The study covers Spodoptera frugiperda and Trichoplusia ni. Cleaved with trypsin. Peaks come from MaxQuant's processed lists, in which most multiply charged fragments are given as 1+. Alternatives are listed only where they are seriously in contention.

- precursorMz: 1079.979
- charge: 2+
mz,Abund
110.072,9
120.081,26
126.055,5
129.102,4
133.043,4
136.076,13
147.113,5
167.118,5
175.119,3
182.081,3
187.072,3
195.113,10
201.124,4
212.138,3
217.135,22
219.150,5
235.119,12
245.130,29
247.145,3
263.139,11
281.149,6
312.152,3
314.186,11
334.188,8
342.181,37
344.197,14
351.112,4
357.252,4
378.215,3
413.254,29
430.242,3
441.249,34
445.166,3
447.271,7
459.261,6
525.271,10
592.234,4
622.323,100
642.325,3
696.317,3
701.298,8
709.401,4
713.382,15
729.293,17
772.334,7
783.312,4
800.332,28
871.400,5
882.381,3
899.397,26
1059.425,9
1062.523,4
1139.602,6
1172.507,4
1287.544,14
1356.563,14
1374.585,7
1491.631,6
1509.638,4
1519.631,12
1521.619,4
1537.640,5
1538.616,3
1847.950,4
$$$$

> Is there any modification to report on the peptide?
Yes. Mods: carbamidomethylation on C9.

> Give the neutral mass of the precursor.
The value is 2157.943 Da, the product of (m/z − 1.00728) and 2.

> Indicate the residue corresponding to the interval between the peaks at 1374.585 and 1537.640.
Spacing 163.055 -> tyrosine (Y), residue mass 163.063.

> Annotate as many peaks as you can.
* 110.072 = imm(H)
* 120.081 = imm(F)
* 133.043 = imm(C(cam))
* 136.076 = imm(Y)
* 167.118 = internal PP-CO
* 182.081 = y1
* 195.113 = internal PP
* 217.135 = internal PF-CO
* 219.150 = internal FV-CO
* 245.130 = internal PF
* 247.145 = internal FV
* 263.139 = y2-H2O
* 281.149 = y2
* 342.181 = internal PPF
* 344.197 = internal PFV
* 441.249 = internal PPFV
* 445.166 = b4
* 525.271 = y4
* 592.234 = b5
* 622.323 = y5
* 701.298 = a6
* 729.293 = b6
* 772.334 = a7
* 783.312 = b7-NH3
* 800.332 = b7
* 871.400 = a8
* 882.381 = b8-NH3
* 899.397 = b8
* 1059.425 = b9
* 1172.507 = b10
* 1287.544 = b11
* 1356.563 = b12-H2O
* 1374.585 = b12
* 1509.638 = a13
* 1519.631 = b13-H2O
* 1537.640 = b13

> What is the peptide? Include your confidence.
DSNQFHAVC[+57.0215]LDSYPPFVY (secure)

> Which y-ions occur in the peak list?
y1, y2, y4 and y5.